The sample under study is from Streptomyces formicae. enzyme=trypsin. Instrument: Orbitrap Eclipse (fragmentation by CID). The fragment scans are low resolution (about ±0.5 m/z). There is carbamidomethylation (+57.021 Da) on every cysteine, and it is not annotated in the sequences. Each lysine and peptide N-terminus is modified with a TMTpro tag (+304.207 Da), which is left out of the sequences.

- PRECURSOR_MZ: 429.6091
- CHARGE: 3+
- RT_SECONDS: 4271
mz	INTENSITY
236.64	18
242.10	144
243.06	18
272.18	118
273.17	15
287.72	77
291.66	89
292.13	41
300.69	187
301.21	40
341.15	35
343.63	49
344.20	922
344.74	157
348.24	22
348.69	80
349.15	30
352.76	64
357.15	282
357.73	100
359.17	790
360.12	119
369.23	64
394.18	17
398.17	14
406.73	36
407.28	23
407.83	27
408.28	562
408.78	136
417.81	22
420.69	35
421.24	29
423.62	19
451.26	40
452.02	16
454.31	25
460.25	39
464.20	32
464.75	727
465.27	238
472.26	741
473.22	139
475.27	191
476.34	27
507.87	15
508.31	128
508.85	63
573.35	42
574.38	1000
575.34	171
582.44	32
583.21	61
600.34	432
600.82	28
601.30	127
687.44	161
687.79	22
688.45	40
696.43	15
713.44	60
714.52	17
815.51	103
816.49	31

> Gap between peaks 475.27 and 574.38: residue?
The separation is 99.11, consistent with valine (V) at residue mass 99.07.

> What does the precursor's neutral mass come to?
1285.805 Da = 3 × (m/z − 1.00728).

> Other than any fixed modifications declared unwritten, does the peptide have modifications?
No.

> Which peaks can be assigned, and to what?
y(2): 272.18
y(3): 359.17
y(4): 472.26
y(5): 600.34
y(5)(2+): 300.69
y(6): 713.44
y(6)(2+): 357.15
y(7)(2+): 406.73
b(2): 475.27
b(3): 574.38
b(4): 687.44
b(4)(2+): 344.20
b(5): 815.51
b(5)(2+): 408.28
b(6)(2+): 464.75
b(7)(2+): 508.31
y(3)-H2O: 341.15
y(5)-H2O(2+): 291.66
y(6)-NH3(2+) or y(6)-H2O(2+): 348.69
y(3) M+1: 360.12
y(4) M+1: 473.22
b(2) M+1: 476.34
b(3) M+1: 575.34
y(6) M+1: 714.52
b(5) M+1: 816.49

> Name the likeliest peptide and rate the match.
AVVLQLSPR
Match confidence: 0.99